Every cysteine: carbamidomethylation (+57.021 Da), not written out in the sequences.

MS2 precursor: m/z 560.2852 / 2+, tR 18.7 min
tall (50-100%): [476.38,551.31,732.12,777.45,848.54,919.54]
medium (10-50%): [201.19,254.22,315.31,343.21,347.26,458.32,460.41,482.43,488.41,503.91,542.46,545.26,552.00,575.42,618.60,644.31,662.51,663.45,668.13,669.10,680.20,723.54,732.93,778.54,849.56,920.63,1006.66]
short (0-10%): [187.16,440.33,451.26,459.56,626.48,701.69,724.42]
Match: LSAADSVETAR (0.99)
Chemical formula: C45H78N14O19 | Bonds covered: 8 of 10 | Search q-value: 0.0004 | Protein match: Formate-dependent phosphoribosylglycinamide formyltransferase (purT, P39771) | Peptide ends: one end was not made by the enzyme
Fragment annotation: 201.19 [b2], 254.22 [b3-H2O], 315.31 [a4], 343.21 [b4], 347.26 [y3], 440.33 [b5-H2O], 458.32 [b5], 460.41 [y9++], 476.38 [y4], 503.91 [y10++], 545.26 [b6], 551.31 [p-H2O++], 575.42 [y5], 626.48 [b7-H2O], 644.31 [b7], 662.51 [y6], 663.45 [y6 M+1], 777.45 [y7], 778.54 [y7 M+1], 848.54 [y8], 849.56 [y8 M+1], 919.54 [y9], 920.63 [y9 M+1], 1006.66 [y10]

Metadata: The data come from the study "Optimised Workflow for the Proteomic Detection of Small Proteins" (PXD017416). The sample was obtained from Bacillus subtilis subsp. subtilis str. 168. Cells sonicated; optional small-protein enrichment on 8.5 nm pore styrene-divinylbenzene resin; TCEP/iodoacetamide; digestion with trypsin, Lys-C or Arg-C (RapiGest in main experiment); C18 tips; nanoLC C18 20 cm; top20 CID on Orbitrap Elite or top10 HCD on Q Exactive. The sample: strain: 168 trp+; material: cells (intracellular proteins); extract: Lys-C digest; method: LTQ Orbitrap Elite, CID. The peptides result from digestion with trypsin. The technique used to fragment the peptides was CID. MS2 resolution: low (0.5 m/z tolerance).